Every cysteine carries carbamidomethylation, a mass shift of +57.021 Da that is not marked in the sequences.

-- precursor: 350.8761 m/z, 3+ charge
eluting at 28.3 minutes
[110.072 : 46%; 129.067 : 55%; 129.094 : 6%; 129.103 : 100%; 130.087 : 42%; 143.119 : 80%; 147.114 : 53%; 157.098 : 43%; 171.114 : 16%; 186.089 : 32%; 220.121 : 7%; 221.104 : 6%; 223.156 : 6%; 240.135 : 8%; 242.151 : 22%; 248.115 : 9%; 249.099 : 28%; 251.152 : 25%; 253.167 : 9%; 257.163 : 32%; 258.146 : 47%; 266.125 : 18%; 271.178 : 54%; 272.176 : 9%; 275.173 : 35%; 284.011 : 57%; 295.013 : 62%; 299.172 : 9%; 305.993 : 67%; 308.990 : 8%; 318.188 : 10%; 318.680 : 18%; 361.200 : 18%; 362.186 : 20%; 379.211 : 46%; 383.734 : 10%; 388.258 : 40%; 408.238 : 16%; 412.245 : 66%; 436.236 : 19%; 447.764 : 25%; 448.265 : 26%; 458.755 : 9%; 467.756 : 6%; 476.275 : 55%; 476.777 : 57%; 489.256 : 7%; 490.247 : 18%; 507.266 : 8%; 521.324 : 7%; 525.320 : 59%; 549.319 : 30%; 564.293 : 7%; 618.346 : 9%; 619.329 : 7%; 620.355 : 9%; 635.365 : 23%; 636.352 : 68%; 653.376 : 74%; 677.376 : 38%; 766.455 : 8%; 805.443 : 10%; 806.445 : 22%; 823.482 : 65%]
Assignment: VGAGIQHLQK, probability 99%
PTMs: none
Calculated monoisotopic mass: 1049.5982 Da
Mass error: +7.9 ppm
Backbone bonds with an ion: 9 of 9
Precursor neutral mass: 1049.606 Da
Order not shown by the fragments: none
Annotated peaks: [(110.072, "imm. H"), (129.067, "internal-GA"), (129.103, "a(2)"), (130.087, "y(1)-NH3"), (143.119, "internal-GI-CO"), (147.114, "y(1)"), (157.098, "b(2)"), (171.114, "internal-GI"), (186.089, "internal-GAG"), (223.156, "internal-HL-CO"), (242.151, "internal-IQ"), (251.152, "internal-HL"), (257.163, "y(2)-H2O"), (258.146, "y(2)-NH3"), (266.125, "internal-QH"), (275.173, "y(2)"), (299.172, "internal-GIQ"), (318.680, "y(5)-NH3 2+"), (379.211, "internal-IQH"), (383.734, "y(6) 2+"), (388.258, "y(3)"), (412.245, "y(7) 2+"), (436.236, "internal-GIQH"), (447.764, "y(8) 2+"), (448.265, "y(8) 2+ M+1"), (476.275, "y(9) 2+"), (476.777, "y(9) 2+ M+1"), (525.320, "y(4)"), (636.352, "y(5)-NH3"), (653.376, "y(5)"), (766.455, "y(6)"), (823.482, "y(7)")]

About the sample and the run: The sample under study is from Homo sapiens. Ion dissociation was performed by HCD.